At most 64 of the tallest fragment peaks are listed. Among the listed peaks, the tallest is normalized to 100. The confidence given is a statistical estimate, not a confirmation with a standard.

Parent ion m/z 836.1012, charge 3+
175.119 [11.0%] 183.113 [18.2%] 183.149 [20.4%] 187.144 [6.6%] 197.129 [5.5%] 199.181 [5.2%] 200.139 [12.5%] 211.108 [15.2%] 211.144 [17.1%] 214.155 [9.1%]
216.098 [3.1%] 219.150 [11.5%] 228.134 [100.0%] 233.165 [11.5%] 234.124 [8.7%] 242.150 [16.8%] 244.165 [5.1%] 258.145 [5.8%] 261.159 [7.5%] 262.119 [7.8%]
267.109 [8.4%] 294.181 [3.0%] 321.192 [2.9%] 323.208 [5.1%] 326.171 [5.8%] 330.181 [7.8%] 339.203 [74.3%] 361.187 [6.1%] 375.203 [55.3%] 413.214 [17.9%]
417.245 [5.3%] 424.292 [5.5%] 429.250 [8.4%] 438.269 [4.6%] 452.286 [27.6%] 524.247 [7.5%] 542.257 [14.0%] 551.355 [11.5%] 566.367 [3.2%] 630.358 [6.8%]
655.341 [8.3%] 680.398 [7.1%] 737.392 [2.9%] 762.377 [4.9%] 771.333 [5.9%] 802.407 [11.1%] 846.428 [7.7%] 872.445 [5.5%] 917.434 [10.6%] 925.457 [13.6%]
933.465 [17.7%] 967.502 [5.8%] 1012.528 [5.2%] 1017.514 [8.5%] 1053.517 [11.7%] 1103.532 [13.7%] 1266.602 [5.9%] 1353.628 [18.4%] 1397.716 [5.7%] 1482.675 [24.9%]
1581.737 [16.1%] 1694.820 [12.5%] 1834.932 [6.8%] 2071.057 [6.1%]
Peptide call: LNFVPLQIVESYSVDFIEHEK (confidence 99%)
PTMs: none
Chemical formula: C117H176N26O35
Theoretical neutral mass: 2505.2791 Da
Precursor error: +1.0 ppm
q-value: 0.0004
Organism: Plasmodium falciparum
Residues the ladder does not order: L1-N2, V4-Q7, S13-V14, H19-K21
Fragment assignments:
175.119 [11.0%][n/a] 183.113 [18.2%][n/a] 183.149 [20.4%][int. PL-CO] 187.144 [6.6%][n/a] 197.129 [5.5%][int. VP] 199.181 [5.2%][n/a] 200.139 [12.5%][a2] 211.108 [15.2%][b2-NH3] 211.144 [17.1%][int. PL] 214.155 [9.1%][int. LQ-CO]
216.098 [3.1%][n/a] 219.150 [11.5%][n/a] 228.134 [100.0%][b2] 233.165 [11.5%][int. FI-CO] 234.124 [8.7%][int. NF-CO] 242.150 [16.8%][int. LQ] 244.165 [5.1%][n/a] 258.145 [5.8%][y2-H2O] 261.159 [7.5%][int. FI] 262.119 [7.8%][int. NF]
267.109 [8.4%][int. EH] 294.181 [3.0%][n/a] 321.192 [2.9%][n/a] 323.208 [5.1%][n/a] 326.171 [5.8%][n/a] 330.181 [7.8%][n/a] 339.203 [74.3%][int. PLQ] 361.187 [6.1%][int. NFV] 375.203 [55.3%][b3] 413.214 [17.9%][y3]
417.245 [5.3%][n/a] 424.292 [5.5%][n/a] 429.250 [8.4%][n/a] 438.269 [4.6%][int. VPLQ] 452.286 [27.6%][int. PLQI] 524.247 [7.5%][y4-H2O] 542.257 [14.0%][y4] 551.355 [11.5%][int. PLQIV] 566.367 [3.2%][n/a] 630.358 [6.8%][n/a]
655.341 [8.3%][y5] 680.398 [7.1%][int. PLQIVE] 737.392 [2.9%][n/a] 762.377 [4.9%][n/a] 771.333 [5.9%][n/a] 802.407 [11.1%][y6] 846.428 [7.7%][n/a] 872.445 [5.5%][n/a] 917.434 [10.6%][y7] 925.457 [13.6%][n/a]
933.465 [17.7%][n/a] 967.502 [5.8%][n/a] 1012.528 [5.2%][n/a] 1017.514 [8.5%][n/a] 1053.517 [11.7%][n/a] 1103.532 [13.7%][y9] 1266.602 [5.9%][y10] 1353.628 [18.4%][y11] 1397.716 [5.7%][n/a] 1482.675 [24.9%][y12]
1581.737 [16.1%][y13] 1694.820 [12.5%][y14] 1834.932 [6.8%][b16-NH3] 2071.057 [6.1%][n/a]

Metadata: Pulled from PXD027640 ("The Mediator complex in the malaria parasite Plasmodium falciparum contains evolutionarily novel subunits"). The sample was obtained from Plasmodium falciparum 3D7. Co-immunoprecipitation of HA-tagged PfMed31 from P. falciparum 3D7 parasites; bound proteins analysed by LC-MS/MS on a Q Exactive. Sample conditions: strain: 3D7; genotype: PfMed31 HA-tagged; treatment: bait: PfMed31-HA. The enzyme used for digestion was trypsin. Instrument: Q Exactive.